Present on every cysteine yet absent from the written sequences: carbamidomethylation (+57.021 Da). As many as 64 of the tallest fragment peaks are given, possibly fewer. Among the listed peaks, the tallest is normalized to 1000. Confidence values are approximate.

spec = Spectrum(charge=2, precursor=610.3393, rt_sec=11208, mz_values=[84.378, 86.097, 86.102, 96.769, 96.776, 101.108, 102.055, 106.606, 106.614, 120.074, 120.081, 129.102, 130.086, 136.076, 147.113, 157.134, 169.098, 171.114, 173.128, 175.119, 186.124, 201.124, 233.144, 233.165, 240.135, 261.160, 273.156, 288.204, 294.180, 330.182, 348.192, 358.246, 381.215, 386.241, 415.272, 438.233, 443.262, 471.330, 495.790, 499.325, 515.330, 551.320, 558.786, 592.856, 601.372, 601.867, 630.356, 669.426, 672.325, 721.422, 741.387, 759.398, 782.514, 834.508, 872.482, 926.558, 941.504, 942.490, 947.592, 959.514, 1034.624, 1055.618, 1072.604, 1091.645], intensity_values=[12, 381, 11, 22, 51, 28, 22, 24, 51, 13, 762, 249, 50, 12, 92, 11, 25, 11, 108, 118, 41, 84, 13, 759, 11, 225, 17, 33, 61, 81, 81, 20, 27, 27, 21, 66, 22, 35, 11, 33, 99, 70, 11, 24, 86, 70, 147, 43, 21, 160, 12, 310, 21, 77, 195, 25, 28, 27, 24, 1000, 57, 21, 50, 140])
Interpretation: FLSLEDNLLR
Confidence: 0.99
Elemental formula: C55H90N14O17
Monoisotopic mass: 1218.6608 Da
Precursor error: +2.6 ppm
Explained intensity: 71%
Cleavages seen: 8 of 9
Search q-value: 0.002
Measured neutral mass: 1218.664 Da
Order not shown by the fragments: N7-L8
Interpreted peaks: 959.514 y8, 120.081 imm(F), 233.165 a2, 86.097 imm(L/I), 759.398 y6, 261.160 b2, 872.482 y7, 630.356 y5, 175.119 y1, 173.128 int(LS-CO), 515.330 y4, 201.124 int(LS), 348.192 b3, 330.182 b3-H2O, 1072.604 y9, 288.204 y2, 941.504 y8-H2O, 942.490 y8-NH3, 102.055 imm(E), 443.262 b4-H2O, 741.387 y6-H2O

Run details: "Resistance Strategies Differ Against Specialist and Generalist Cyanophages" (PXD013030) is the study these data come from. Sample conditions: organism: Synechococcus; treatment: cyanophage infection. Protease used: trypsin. Measured on Q Exactive (HCD).